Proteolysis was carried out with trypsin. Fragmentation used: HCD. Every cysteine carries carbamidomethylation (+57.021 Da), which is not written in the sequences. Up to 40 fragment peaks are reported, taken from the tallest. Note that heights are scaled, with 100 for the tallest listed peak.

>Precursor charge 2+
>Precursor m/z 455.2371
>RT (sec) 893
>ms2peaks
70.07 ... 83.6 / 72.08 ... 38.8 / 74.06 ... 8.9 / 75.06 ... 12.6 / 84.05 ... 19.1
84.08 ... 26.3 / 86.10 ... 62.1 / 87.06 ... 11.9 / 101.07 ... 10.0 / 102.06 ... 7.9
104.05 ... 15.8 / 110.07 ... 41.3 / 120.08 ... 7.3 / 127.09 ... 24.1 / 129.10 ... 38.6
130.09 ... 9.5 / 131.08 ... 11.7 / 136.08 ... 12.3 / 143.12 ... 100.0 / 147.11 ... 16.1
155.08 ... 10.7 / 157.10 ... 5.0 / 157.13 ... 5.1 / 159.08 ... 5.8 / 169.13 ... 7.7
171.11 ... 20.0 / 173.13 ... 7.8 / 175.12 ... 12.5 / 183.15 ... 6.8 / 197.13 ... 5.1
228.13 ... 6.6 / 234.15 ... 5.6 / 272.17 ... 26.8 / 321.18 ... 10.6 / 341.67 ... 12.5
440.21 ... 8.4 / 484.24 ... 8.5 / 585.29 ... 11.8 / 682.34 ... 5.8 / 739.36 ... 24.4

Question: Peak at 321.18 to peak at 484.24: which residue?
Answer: A residue mass of 163.06, that of tyrosine (Y), matches the observed gap of 163.06.

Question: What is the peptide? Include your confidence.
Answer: GIGPTYSSK
Chance of being right: 0.99

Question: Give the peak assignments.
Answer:
70.07	immonium P
74.06	immonium T
84.08	immonium K-NH3
86.10	immonium L/I
127.09	internal-GP-CO
129.10	y1-H2O+
130.09	y1-NH3+
136.08	immonium Y
143.12	a2+
147.11	y1+
155.08	internal-GP
171.11	b2+
228.13	b3+
234.15	y2+
321.18	y3+
341.67	y6++
484.24	y4+
585.29	y5+
682.34	y6+
739.36	y7+

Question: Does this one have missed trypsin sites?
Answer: No missed sites.